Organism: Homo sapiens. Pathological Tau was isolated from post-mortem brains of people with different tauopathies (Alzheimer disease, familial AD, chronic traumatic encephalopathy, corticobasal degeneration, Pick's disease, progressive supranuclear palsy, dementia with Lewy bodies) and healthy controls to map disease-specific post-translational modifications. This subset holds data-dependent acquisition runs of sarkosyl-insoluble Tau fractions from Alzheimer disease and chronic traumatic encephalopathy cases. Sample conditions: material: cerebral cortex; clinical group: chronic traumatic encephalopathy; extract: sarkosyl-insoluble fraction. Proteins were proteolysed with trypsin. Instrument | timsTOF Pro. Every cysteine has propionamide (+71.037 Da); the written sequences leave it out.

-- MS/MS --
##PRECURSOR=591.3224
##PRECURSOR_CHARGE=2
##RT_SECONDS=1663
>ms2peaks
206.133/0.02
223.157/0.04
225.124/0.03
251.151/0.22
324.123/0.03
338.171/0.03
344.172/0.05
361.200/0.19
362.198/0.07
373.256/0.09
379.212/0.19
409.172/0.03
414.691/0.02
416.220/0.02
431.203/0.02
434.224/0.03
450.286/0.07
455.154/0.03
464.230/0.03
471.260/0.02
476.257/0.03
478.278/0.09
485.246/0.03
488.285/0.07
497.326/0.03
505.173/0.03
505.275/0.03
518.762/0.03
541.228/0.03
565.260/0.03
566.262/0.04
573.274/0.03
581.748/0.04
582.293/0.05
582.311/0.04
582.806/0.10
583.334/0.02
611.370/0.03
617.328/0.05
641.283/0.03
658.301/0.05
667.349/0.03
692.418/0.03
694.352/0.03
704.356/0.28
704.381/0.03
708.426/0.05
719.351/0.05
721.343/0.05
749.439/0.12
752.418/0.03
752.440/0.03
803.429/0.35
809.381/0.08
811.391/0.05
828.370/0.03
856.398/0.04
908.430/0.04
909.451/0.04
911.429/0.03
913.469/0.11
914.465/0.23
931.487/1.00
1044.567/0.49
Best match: HLQVSEDVVR
Confidence in the match: 99%
Formula: C50H84N16O17
Calculated mass: 1180.6200 Da
Mass error: +8.6 ppm
Backbone bonds with an ion: 7 of 9
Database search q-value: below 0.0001
From protein: Rab3 GTPase-activating protein non-catalytic subunit (RAB3GAP2, Q9H2M9)
Organism: Homo sapiens
Measured neutral mass: 1180.630 Da
Termini: one end was not made by the enzyme
Ions assigned: a2 at 223.16, b2 at 251.15, y6-NH3++ at 344.17, b3-H2O at 361.20, y3 at 373.26, b3 at 379.21, a4 at 450.29, y4-NH3 at 471.26, b4 at 478.28, y4 at 488.29, parent-H2O++ at 582.31, parent-NH3++ at 582.81, y5 at 617.33, b6 at 694.35, y6 at 704.36, y7 at 803.43, b7 at 809.38, y8-H2O at 913.47, y8-NH3 at 914.47, y8 at 931.49, y9 at 1044.57